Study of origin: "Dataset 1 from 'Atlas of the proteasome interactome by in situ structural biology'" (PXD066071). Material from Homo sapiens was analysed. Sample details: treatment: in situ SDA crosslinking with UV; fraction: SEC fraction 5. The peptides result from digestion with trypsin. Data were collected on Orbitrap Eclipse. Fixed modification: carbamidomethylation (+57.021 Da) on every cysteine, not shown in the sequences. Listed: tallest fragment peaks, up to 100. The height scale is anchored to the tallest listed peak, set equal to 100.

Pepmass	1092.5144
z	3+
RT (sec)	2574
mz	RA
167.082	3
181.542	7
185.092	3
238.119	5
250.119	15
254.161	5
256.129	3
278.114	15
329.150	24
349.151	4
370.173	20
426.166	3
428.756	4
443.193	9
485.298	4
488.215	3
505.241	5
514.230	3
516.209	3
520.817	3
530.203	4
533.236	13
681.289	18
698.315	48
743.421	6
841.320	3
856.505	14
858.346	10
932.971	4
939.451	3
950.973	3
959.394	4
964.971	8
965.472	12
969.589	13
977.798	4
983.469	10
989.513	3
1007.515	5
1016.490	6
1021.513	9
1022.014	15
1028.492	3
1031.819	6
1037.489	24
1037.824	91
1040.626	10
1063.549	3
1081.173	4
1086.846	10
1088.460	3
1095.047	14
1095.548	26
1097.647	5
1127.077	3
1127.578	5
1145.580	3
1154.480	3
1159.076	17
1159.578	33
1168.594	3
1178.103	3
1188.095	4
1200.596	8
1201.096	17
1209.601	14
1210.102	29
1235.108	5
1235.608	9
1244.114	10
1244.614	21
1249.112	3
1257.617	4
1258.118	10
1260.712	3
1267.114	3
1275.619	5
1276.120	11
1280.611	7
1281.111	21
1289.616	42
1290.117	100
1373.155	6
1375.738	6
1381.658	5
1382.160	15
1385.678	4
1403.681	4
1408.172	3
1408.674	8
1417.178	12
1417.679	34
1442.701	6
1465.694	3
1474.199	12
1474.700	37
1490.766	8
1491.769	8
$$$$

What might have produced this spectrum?
1) RPYGVGLLIAGYDDM[Oxidation]GPHIFQTCPSANYF | secure

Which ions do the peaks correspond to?
329.150 is y2, 443.193 is y3, 514.230 is y4, 698.315 is y6, 858.346 is y7, 959.394 is y8, 254.161 is b2, 743.421 is b7, 856.505 is b8, 428.756 is b8^2, 969.589 is b9, 485.298 is b9^2, 1040.626 is b10, 520.817 is b10^2, 1097.647 is b11, 1260.712 is b12, 1375.738 is b13, 1490.766 is b14, 964.971 is b18^2, 1021.513 is b19^2, 1095.047 is b20^2, 1159.076 is b21^2, 1209.601 is b22^2, 1289.616 is b23^2, 1381.658 is b25^2, 1417.178 is b26^2, 1474.199 is b27^2, 426.166 is y3-NH3, 681.289 is y6-NH3, 841.320 is y7-NH3, 1200.596 is b22-H2O^2, 1201.096 is b22-NH3^2, 1280.611 is b23-H2O^2, 1281.111 is b23-NH3^2, 1373.155 is b25-NH3^2, 1408.172 is b26-H2O^2, 1408.674 is b26-NH3^2, 1465.694 is b27-NH3^2, 1086.846 is p-NH3^3, 238.119 is PSA-H2O internal, 256.129 is PSA internal, 349.151 is ANY internal, 370.173 is PSAN internal, 533.236 is PSANY internal, 965.472 is b18^2 13C, 1022.014 is b19^2 13C, 1095.548 is b20^2 13C, 1159.578 is b21^2 13C, 1210.102 is b22^2 13C, 1290.117 is b23^2 13C, 1382.160 is b25^2 13C, 1417.679 is b26^2 13C, 1474.700 is b27^2 13C, 1491.769 is b14 13C